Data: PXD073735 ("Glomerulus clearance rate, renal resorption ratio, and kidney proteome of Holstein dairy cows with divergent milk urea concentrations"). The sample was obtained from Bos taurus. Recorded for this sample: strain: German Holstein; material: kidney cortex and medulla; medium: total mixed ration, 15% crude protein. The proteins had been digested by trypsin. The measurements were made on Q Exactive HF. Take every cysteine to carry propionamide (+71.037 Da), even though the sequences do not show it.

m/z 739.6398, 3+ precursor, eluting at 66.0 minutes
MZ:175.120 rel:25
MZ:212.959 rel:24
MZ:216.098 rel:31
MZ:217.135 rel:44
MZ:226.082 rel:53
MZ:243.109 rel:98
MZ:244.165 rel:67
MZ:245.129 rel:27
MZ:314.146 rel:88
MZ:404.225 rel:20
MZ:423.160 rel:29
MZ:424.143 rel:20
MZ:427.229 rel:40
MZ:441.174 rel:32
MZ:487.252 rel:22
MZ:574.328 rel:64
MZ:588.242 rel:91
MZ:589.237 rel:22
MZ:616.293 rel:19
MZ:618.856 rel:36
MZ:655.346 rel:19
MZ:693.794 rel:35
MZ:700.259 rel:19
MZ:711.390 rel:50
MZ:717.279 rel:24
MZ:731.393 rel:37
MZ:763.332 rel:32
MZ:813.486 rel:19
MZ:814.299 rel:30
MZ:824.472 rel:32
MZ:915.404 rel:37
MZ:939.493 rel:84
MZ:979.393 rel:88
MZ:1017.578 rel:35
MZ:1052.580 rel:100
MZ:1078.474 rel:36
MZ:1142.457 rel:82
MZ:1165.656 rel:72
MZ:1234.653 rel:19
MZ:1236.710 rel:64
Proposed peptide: [-17.0265]-QNTNFENPFYSEM[+15.9949]ENEPK - secure
Chemical formula: C96H133N23O36S; Bonds covered: 11 of 17; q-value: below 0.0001; Protein match: Low-density lipoprotein receptor-related protein 2 (LRP2, F1N6H1); Organism: Bos taurus; Residues the ladder does not order: Q1-N2, T3-N4, P8-F9, S11-E12, N15-E16, P17-K18
What each peak is:
588.242 → b5
979.393 → y8
1142.457 → y9
244.165 → y2
226.082 → b2
915.404 → y8-CH4SO
1078.474 → y9-CH4SO
693.794 → y11^2+
763.332 → y6
441.174 → b4
814.299 → b7-NH3
423.160 → b4-H2O
717.279 → b6
487.252 → y4
424.143 → b4-NH3
616.293 → y5
700.259 → b6-NH3